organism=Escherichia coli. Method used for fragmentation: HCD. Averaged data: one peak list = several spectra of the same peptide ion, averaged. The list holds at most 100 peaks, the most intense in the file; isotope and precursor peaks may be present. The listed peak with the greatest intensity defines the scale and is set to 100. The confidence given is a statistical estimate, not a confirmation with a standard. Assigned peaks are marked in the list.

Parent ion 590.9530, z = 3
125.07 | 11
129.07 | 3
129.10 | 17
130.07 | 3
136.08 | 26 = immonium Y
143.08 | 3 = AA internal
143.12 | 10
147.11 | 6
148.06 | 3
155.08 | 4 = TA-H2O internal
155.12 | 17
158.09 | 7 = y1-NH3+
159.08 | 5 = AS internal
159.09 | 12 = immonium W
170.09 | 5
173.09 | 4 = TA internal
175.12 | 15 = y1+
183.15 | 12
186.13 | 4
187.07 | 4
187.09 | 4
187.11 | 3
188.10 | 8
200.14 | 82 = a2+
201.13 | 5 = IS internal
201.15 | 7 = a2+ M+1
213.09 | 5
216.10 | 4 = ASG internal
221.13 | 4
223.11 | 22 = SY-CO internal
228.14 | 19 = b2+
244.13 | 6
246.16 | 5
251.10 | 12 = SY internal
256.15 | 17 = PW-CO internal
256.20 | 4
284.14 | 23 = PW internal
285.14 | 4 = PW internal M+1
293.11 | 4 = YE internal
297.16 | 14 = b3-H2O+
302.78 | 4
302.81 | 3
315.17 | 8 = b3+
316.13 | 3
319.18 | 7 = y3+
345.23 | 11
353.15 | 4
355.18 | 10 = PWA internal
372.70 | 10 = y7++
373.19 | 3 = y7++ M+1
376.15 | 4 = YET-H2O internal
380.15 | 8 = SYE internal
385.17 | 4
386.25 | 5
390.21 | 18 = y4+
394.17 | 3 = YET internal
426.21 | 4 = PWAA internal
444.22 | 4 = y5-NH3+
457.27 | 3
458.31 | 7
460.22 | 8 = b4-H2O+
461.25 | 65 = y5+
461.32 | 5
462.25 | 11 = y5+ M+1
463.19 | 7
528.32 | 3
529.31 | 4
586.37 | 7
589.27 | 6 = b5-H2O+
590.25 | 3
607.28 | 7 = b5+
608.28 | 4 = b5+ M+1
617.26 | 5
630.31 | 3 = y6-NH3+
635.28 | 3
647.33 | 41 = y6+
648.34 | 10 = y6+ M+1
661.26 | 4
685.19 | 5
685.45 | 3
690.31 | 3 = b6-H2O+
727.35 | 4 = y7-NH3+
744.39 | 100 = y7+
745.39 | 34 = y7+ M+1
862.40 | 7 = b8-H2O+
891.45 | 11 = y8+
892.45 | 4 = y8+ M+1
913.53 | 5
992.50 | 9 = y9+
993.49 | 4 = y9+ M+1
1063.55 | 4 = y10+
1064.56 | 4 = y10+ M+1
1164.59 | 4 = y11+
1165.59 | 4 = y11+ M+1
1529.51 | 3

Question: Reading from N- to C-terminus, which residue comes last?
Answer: R (arginine).

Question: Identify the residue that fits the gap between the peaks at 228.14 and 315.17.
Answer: For a gap of 87.03, the match is serine (S), with residue mass 87.03.

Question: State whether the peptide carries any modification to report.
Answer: Yes (carbamidomethylation on the N-terminus).

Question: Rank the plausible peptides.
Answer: {"[+57.0215]-GISYETATFPWAASGR": 0.99}

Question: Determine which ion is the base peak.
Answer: That's y7+ at m/z 744.39, in other words the last 7 residues (PWAASGR), charge 1+.